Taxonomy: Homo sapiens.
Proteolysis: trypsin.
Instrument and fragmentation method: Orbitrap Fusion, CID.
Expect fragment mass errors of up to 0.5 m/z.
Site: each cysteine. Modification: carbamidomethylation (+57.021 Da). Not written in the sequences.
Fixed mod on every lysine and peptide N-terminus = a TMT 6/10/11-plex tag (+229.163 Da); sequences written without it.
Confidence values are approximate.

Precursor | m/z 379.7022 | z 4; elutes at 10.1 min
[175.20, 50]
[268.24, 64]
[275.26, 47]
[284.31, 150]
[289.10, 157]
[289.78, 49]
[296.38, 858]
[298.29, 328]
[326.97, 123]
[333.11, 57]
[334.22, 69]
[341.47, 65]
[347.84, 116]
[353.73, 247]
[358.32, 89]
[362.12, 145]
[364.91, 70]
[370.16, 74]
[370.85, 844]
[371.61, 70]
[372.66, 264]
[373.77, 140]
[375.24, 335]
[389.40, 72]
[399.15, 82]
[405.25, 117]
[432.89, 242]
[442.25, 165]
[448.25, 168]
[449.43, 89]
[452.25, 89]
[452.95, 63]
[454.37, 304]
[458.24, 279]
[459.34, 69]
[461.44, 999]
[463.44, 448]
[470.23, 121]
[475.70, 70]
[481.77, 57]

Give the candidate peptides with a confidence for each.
{"LDHGSGEPYRR": "near certain"}

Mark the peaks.
461.44 (y8 2+); 296.38 (y4 2+); 463.44 (b7 2+); 375.24 (prec-H2O 4+); 298.29 (b3 2+); 454.37 (b7-H2O 2+); 458.24 (b2); 353.73 (y9 3+); 432.89 (y7 2+); 326.97 (b4 2+); 370.16 (b5 2+); 389.40 (y6 2+); 459.34 (b2 iso1); 175.20 (y1)